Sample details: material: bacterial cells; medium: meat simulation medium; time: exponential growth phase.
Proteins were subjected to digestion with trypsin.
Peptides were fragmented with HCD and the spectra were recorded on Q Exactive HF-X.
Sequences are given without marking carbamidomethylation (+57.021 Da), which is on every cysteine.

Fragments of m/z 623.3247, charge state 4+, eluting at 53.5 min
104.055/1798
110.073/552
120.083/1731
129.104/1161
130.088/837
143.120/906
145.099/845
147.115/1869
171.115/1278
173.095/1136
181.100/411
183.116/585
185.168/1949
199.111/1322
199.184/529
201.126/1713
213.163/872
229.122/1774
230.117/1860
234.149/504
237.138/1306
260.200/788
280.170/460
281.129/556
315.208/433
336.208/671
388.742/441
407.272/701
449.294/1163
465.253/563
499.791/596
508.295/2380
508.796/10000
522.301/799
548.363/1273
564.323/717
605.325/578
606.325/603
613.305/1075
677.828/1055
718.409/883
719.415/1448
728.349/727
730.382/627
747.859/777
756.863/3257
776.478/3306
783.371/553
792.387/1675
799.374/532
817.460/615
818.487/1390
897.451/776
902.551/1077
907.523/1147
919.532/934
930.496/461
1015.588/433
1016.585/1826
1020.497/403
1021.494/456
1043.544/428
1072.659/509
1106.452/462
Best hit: VIVHVIDMAGTEGRDPYDDFLK
P(correct): 99%
Modified residues: none; Calculated mass: 2489.2261 Da; Precursor mass error: +17.5 ppm; Neutral mass: 2489.270 Da; Order not fixed by the main ion series: V1-I2, V3-H4, I6-D7, G13-D15, P16-D18
Fragment ions:
104.06,imm(M)
110.07,imm(H)
120.08,imm(F)
129.10,y1-H2O
130.09,y1-NH3
147.12,y1
185.17,a2
213.16,b2
230.12,internal-AGT
260.20,y2
336.21,internal-VHV
388.74,b7++
407.27,y3
449.29,b4
465.25,internal-HVID
522.30,y4
548.36,b5
613.31,y10++
677.83,y11++
728.35,y12++
747.86,y13-H2O++
756.86,y13++
776.48,b7
783.37,y6-NH3
792.39,y14++
897.45,y7
907.52,b8
1021.49,y18++